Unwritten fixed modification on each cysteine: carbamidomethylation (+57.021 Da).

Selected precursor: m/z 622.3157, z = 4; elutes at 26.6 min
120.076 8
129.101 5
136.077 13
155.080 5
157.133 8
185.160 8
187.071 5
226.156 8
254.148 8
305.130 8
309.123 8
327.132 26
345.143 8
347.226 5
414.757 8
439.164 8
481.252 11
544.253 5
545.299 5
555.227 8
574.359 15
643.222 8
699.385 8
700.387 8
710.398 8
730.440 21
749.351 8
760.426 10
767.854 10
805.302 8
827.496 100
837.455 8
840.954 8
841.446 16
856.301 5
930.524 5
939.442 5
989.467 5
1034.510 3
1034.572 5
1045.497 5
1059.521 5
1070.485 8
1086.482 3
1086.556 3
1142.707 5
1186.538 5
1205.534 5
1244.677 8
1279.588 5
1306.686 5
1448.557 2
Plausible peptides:
#1 ENTEGEYSGIEHTIVPGVVQSIK [60%]
Identified fragments: 129.101 [y1-H2O]; 136.077 [Imm-Y]; 155.080 [internal-PG]; 187.071 [internal-EG]; 254.148 [internal-VPG]; 327.132 [b3-H2O]; 345.143 [b3]; 347.226 [y3]; 574.359 [y5]; 643.222 [b6-NH3]; 730.440 [y7]; 805.302 [b7-H2O]; 827.496 [y8]

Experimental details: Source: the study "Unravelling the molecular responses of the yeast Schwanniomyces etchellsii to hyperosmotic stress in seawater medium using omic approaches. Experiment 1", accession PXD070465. Cells lysed, protein cleaned on 1D SDS-PAGE gel, trypsin digestion; nanoLC C18, 45 min gradient, TripleTOF 6600plus in SWATH mode, spectral library from gel slices. Proteolysis: trypsin. Instrument | TripleTOF 6600+.